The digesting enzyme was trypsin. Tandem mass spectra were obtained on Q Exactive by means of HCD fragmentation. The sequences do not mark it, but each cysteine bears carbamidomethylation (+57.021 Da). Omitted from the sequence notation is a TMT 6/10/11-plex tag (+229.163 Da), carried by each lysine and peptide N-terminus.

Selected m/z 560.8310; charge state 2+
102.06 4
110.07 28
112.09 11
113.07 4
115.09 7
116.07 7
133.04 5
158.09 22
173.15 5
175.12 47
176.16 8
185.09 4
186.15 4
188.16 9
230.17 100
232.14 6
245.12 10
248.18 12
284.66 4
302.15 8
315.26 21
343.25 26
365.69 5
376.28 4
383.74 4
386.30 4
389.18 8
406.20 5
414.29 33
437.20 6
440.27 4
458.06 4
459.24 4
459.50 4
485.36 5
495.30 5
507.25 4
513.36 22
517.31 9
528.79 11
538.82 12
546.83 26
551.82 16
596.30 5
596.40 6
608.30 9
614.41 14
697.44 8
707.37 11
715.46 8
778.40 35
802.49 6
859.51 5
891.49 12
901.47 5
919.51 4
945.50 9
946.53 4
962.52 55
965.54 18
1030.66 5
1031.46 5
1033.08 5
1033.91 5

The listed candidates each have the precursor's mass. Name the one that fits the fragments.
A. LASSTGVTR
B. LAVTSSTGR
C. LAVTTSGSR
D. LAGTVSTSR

C, i.e. LAVTTSGSR. Matches (b and y ions) = 6 for A, 11 for B, 14 for C and 7 for D.

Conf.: confident
What each peak is: 112.09 [imm R-NH3], 158.09 [y1-NH3], 175.12 [y1], 230.17 [intact tag], 245.12 [y2-NH3], 302.15 [y3-NH3], 315.26 [a1], 343.25 [b1], 386.30 [a2], 389.18 [y4-NH3], 406.20 [y4], 414.29 [b2], 485.36 [a3], 507.25 [y5], 513.36 [b3], 551.82 [parent-H2O^2], 596.40 [b4-H2O], 608.30 [y6], 614.41 [b4], 697.44 [b5-H2O], 707.37 [y7], 715.46 [b5], 778.40 [y8], 802.49 [b6], 859.51 [b7], 946.53 [b8]